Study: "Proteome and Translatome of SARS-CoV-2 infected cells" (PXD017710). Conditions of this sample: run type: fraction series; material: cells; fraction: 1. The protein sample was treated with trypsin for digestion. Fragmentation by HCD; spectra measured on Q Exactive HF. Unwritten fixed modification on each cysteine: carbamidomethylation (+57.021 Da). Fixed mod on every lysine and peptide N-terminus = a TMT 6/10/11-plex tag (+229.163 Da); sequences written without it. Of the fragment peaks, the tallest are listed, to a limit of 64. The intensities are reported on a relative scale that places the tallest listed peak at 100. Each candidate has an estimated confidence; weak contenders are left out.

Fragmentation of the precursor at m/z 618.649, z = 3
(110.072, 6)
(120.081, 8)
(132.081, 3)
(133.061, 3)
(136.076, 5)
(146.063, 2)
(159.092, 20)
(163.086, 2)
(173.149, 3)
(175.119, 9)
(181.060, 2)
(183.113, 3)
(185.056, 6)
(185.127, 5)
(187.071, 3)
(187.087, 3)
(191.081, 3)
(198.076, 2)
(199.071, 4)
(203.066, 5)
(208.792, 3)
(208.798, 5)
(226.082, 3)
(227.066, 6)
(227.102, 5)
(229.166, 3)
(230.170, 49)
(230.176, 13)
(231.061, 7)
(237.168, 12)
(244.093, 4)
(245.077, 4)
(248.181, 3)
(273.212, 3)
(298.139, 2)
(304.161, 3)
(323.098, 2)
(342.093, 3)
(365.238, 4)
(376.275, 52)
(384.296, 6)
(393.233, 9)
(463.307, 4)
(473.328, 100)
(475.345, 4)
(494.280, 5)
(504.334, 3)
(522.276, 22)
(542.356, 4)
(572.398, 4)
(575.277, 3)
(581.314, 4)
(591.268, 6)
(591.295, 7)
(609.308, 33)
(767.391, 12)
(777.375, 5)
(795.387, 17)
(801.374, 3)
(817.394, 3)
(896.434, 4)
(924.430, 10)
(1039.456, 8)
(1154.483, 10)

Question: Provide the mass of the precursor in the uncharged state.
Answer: 1852.925 Da, where the mass equals 3 times (m/z − 1.00728).

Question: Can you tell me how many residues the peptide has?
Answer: Length: 11 residues.

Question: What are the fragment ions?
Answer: [(136.08, "immonium Y"), (159.09, "immonium W"), (203.07, "int(DD-CO)"), (227.07, "int(ED-H2O)"), (230.17, "cleaved tag"), (231.06, "int(DD)"), (237.17, "y2 2+"), (244.09, "int(DQ)"), (245.08, "int(ED)"), (365.24, "a1"), (376.28, "y1"), (393.23, "b1"), (473.33, "y2"), (494.28, "a2"), (522.28, "b2"), (572.40, "y3"), (581.31, "a3"), (591.30, "b3-H2O"), (609.31, "b3"), (767.39, "a4"), (777.38, "b4-H2O"), (795.39, "b4"), (896.43, "a5"), (924.43, "b5"), (1039.46, "b6"), (1154.48, "b7")]

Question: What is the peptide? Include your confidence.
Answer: YESWEDDQVPK (prob. 99%)